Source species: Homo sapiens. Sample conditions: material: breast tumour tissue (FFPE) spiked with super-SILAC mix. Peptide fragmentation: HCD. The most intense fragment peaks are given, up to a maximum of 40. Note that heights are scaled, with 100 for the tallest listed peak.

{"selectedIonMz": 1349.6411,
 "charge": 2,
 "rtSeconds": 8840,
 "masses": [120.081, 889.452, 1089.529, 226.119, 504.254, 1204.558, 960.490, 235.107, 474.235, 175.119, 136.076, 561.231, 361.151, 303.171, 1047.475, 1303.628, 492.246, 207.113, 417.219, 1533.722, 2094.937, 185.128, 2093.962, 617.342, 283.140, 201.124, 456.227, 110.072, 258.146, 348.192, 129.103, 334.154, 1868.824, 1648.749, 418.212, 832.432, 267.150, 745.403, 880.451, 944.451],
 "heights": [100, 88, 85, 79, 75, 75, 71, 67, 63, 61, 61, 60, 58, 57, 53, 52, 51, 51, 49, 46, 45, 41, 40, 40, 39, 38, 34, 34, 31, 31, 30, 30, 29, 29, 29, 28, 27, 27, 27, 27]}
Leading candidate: SFISGLPQGYDTEVDEAGSQLSGGQR
P(correct): 0.99
Lower-ranked matches: none in contention
PTMs: none | Formula: C114H176N32O44 | Calculated mass: 2697.2518 Da | Precursor error: +5.9 ppm | Protein: Antigen peptide transporter 1 (TAP1, Q03518) | Observed mass: 2697.268 Da | Order not fixed by the main ion series: S1-F2, S4-G5, P7-Q8, G9-Y10, T12-E13, G23-Q25
Fragment matches:
Imm-F: 120.081
Imm-Y: 136.076
y1: 175.119
int IS: 201.124
a2: 207.113
int PQ: 226.119
b2: 235.107
int ISG: 258.146
int PQG: 283.140
b3: 348.192
y4: 417.219
b5-H2O: 474.235
b5: 492.246
y5: 504.254
int PQGYD: 561.231
y6: 617.342
y7: 745.403
y8: 832.432
y9: 889.452
y10: 960.490
y20++: 1047.475
y11: 1089.529
y12: 1204.558
y13: 1303.628
y15: 1533.722
y16: 1648.749
y18: 1868.824
y20: 2093.962